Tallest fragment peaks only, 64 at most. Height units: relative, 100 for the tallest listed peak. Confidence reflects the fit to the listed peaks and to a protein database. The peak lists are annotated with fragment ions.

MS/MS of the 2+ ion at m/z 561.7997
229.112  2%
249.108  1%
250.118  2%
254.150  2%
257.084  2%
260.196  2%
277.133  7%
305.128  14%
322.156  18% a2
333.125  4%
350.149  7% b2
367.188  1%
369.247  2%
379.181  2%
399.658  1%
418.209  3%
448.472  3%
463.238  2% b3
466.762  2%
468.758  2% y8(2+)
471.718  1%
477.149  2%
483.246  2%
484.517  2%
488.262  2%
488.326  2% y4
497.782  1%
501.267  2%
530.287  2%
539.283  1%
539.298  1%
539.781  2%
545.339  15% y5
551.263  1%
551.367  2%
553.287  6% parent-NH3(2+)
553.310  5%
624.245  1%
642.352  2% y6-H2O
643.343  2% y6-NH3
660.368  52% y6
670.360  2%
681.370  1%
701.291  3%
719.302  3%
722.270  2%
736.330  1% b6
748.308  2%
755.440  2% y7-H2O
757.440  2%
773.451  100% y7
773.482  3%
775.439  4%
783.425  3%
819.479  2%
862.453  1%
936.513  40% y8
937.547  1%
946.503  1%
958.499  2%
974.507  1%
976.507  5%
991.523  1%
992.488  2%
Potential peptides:
* WYIDGTLVR (prob. 0.99)
Mods: none
Monoisotopic mass: 1121.5869 Da
Precursor error: -1.9 ppm
Explained intensity: 68%
Bonds covered: 6 of 8
Source protein: Crh-like protein (DAPK24_041330, A0AAV5R867)
Observed mass: 1121.585 Da
Order not fixed by the main ion series: L7-R9

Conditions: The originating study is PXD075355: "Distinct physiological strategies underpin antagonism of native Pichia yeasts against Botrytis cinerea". Organisms in this study: Pichia kudriavzevii and Pichia kluyveri. The study examines the physiological strategies by which native Pichia yeasts antagonise the grey mould fungus Botrytis cinerea. Proteomes of Pichia kluyveri and Pichia kudriavzevii grown in mono-culture were profiled by label-free proteomics; only one run per species is deposited here. Protease for the digest: trypsin. Mass spectrometer: timsTOF Pro.